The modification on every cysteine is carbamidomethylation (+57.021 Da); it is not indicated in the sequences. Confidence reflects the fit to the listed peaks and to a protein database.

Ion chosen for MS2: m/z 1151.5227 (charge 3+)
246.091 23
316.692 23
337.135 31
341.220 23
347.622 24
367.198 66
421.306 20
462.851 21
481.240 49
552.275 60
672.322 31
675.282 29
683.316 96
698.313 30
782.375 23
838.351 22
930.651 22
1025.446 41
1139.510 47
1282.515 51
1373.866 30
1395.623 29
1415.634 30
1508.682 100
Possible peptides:
* GRMNNVDSYMNLILTDAEEFNGADVMANYGK [90%]
Monoisotopic mass: 3451.5483 Da
Explained intensity: 71%
Cleavages seen: 11 of 30
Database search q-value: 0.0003
Protein: Putative snRNP Sm-like protein (NVIE_004300, A0A060HGZ8)
Measured neutral mass: 3451.546 Da
Stretches of unproven order: G1-V6, D7-N11, L14-E18, E19-F20, N21-D24, Y29-K31
Ions assigned:
- 246.091: int MN
- 341.220: int NLI
- 367.198: y3
- 481.240: y4
- 552.275: y5
- 672.322: b6
- 683.316: y6
- 698.313: b12²⁺
- 782.375: y7
- 1139.510: y11
- 1282.515: b11
- 1395.623: b12
- 1415.634: y13
- 1508.682: b13

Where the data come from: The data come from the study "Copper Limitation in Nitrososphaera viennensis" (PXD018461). Organism of origin: Nitrososphaera viennensis EN76. Experimental condition: strain: EN76; material: cells; treatment: copper limitation (TETA chelator); time: 13 days; extract: TRIzol protein extract. Digested with trypsin. Which instrument? Q Exactive Plus. Fragments with a clear isotope pattern were recalculated as singly charged ions.